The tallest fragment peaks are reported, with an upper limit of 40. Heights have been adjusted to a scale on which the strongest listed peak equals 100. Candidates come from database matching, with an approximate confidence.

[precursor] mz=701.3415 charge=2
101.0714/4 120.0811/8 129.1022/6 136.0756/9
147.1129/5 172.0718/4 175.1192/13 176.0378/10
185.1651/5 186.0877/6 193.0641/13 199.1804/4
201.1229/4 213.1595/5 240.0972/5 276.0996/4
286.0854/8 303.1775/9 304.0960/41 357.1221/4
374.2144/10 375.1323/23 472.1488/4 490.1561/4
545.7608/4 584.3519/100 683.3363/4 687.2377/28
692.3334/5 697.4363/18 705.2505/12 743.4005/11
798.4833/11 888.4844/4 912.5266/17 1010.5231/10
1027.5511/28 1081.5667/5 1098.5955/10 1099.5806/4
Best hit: [+27.9949]-M[+15.9949]QADNTLPLAQR
Posterior probability: 0.90
Mods: formylation on the N-terminus and oxidation on M1
Chemical formula: C57H96N18O21S
Precursor mass error: -2.4 ppm
Backbone bonds with an ion: 10 of 11
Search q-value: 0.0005
Observed mass: 1400.668 Da
Marked peaks:
101.0714/4(Imm-Q) 120.0811/8(none) 129.1022/6(none) 136.0756/9(none)
147.1129/5(none) 172.0718/4(none) 175.1192/13(y1) 176.0378/10(b1)
185.1651/5(none) 186.0877/6(none) 193.0641/13(none) 199.1804/4(none)
201.1229/4(none) 213.1595/5(none) 240.0972/5(b2-CH4SO) 276.0996/4(a2)
286.0854/8(b2-H2O) 303.1775/9(y2) 304.0960/41(b2) 357.1221/4(b3-H2O)
374.2144/10(y3) 375.1323/23(b3) 472.1488/4(b4-H2O) 490.1561/4(b4)
545.7608/4(none) 584.3519/100(y5) 683.3363/4(none) 687.2377/28(b6-H2O)
692.3334/5(prec-H2O++) 697.4363/18(y6) 705.2505/12(b6) 743.4005/11(none)
798.4833/11(y7) 888.4844/4(none) 912.5266/17(y8) 1010.5231/10(y9-NH3)
1027.5511/28(y9) 1081.5667/5(y10-NH3) 1098.5955/10(y10) 1099.5806/4(none)

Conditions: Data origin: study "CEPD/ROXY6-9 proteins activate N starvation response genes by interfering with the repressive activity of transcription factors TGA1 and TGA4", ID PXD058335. The sample derives from Arabidopsis thaliana. Experimental condition: strain: Col-0; material: root; treatment: biotin 150 µM, 1 h; extract: streptavidin pull-down of biotinylated proteins. Digestion: trypsin. Run on Q Exactive HF. Fragment m/z values are singly charged equivalents where a charge could be assigned, and as recorded otherwise.